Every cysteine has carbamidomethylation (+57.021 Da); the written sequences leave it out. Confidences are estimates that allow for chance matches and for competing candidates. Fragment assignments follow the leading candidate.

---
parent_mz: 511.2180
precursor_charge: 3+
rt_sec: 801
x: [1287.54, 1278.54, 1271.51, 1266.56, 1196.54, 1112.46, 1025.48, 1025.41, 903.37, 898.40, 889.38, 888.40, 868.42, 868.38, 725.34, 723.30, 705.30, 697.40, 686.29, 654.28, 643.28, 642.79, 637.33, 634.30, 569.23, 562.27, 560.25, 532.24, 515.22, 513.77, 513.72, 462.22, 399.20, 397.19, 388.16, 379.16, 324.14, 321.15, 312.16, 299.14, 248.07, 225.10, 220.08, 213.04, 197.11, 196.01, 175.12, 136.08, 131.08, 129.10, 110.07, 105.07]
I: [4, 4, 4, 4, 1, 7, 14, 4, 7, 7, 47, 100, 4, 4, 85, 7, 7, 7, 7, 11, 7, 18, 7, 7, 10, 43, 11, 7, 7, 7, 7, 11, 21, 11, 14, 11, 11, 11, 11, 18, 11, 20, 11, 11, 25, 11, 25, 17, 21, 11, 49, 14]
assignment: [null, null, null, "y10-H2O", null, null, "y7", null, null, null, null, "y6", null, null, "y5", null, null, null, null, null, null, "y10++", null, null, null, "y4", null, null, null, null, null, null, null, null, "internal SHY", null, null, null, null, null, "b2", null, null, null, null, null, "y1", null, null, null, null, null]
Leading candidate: SCATSHYYYSHR
Match confidence: high
Modifications: only the fixed ones | Chemical formula: C66H90N20O21S | Calculated mass: 1530.6310 Da | Explained intensity: 39% | Backbone bonds with an ion: 6 of 11 | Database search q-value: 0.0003 | Source protein: Prostate and testis expressed 2 (A0A5F9D5P2) | Order not shown by the fragments: S1-C2, A3-S5, Y9-H11

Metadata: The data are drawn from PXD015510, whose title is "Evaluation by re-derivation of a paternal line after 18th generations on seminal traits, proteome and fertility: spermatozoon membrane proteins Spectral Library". Organism: Oryctolagus cuniculus cuniculus. The study asks whether 18 generations of selection for daily growth in a paternal rabbit line changed seminal traits, seminal plasma and sperm proteome, and fertility, comparing two groups re-derived from vitrified embryos. This dataset is the spectral library for spermatozoon membrane proteins, built from a pool of all membrane samples. Conditions of this sample: strain: paternal line R; material: spermatozoa. The enzyme used for digestion was trypsin. MS used: TripleTOF 5600.